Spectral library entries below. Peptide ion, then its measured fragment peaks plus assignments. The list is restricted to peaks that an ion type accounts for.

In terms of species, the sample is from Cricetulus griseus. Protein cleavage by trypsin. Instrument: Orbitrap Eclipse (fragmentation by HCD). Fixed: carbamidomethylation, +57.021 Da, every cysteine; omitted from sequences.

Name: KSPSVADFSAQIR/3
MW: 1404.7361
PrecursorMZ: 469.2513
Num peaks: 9
175.118 408 y1
288.200 217 y2
416.259 324 y3
487.298 553 y4
499.291 220 b5
574.329 999 y5
685.348 599 b7
721.401 338 y6
836.427 211 y7
ID confidence: high

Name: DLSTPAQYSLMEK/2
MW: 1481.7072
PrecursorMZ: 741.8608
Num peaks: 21
169.097 141 int. PA
201.123 792 a2
229.118 394 b2
276.156 85 y2
297.157 167 int. PAQ
298.138 308 b3-H2O
316.150 141 b3
398.204 111 int. TPAQ
399.189 170 b4-H2O
407.191 92 y3
533.764 399 y9²⁺
584.289 75 y10²⁺
607.308 155 y5
618.792 57 y11-H2O²⁺
713.348 113 b7
770.371 179 y6
898.426 142 y7
969.472 124 y8
1066.518 999 y9
1167.563 93 y10
1254.610 172 y11
ID confidence: high

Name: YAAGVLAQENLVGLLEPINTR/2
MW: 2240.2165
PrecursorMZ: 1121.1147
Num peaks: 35
175.119 116 y1
235.108 61 b2
270.183 42 int. GVL
276.166 84 y2
299.172 95 int. AAGV
306.146 63 b3
363.166 147 b4
390.206 59 y3
412.254 125 int. VLAQ
434.240 160 a5
462.238 206 b5
547.315 62 y10-H2O²⁺
575.314 163 b6
583.326 44 y5-NH3
600.345 999 y5
628.342 109 b7-H2O
646.356 72 b7
729.392 381 y6
774.411 68 b8
842.476 325 y7
955.555 101 y8
1012.575 822 y9
1017.490 60 b10
1111.643 420 y10
1130.587 122 b11
1224.718 179 y11
1229.656 72 b12
1338.771 262 y12
1450.781 45 y13-NH3
1467.815 301 y13
1578.843 103 y14-NH3
1595.881 338 y14
1666.912 465 y15
1762.976 57 y16-NH3
1780.019 267 y16
ID confidence: high

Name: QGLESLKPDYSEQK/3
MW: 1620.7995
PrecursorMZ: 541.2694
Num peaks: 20
168.076 87 b2-H2O
169.061 74 b2-NH3
257.162 80 y2-H2O
258.143 143 y2-NH3
275.171 132 y2
282.144 107 b3-NH3
410.203 85 b4-H2O
433.697 339 y7²⁺
491.246 117 y4
497.236 97 b5-H2O
497.745 171 y8²⁺
535.269 366 precursor-H2O³⁺
597.803 247 y10²⁺
610.320 100 b6-H2O
653.317 220 y11-H2O²⁺
654.311 229 y5
662.326 162 y11²⁺
738.418 108 b7-H2O
747.379 80 y13²⁺
866.386 999 y7
ID confidence: high

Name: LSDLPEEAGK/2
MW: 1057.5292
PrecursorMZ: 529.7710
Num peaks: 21
129.102 265 y1-H2O
130.086 86 y1-NH3
147.113 162 y1
173.093 52 int. EA-CO
173.129 331 a2
201.088 37 int. EA
201.123 320 b2
227.101 40 int. PE
275.171 107 y3
298.139 212 b3-H2O
315.659 69 y6²⁺
316.150 530 b3
356.146 102 int. PEE
404.214 115 y4
427.183 88 int. PEEA
533.258 55 y5
630.308 999 y6
743.390 193 y7
858.419 409 y8
927.433 48 y9-H2O
945.449 400 y9
ID confidence: high